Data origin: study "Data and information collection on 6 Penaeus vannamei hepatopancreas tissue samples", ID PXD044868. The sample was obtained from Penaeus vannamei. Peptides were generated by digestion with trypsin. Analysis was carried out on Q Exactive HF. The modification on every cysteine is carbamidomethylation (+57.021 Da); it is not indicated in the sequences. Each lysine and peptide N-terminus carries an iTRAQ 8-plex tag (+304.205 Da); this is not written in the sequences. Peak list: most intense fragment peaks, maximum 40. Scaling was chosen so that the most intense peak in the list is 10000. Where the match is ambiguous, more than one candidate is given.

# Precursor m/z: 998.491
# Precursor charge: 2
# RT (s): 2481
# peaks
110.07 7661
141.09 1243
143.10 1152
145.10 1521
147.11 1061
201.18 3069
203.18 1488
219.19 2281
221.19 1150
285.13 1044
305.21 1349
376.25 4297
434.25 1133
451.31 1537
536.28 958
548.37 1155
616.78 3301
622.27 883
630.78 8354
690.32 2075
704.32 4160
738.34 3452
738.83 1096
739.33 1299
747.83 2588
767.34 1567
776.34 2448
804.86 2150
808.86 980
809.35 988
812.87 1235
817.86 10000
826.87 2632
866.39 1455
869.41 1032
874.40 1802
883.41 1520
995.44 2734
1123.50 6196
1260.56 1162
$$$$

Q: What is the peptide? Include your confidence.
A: ACSDQEQHFSGTLIV
Confidence in the match: confident

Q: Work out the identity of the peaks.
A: 110.07 immonium H; 285.13 HF internal; 376.25 b1+; 536.28 b2+; 622.27 b8-NH3++; 630.78 b8++; 704.32 b9++; 738.34 b4+; 738.83 b10-H2O++; 739.33 b10-H2O++ isotope; 747.83 b10++; 767.34 b11-H2O++; 776.34 b11++; 817.86 b12-H2O++; 826.87 b12++; 866.39 b5+; 874.40 b13-H2O++; 883.41 b13++; 995.44 b6+; 1123.50 b7+; 1260.56 b8+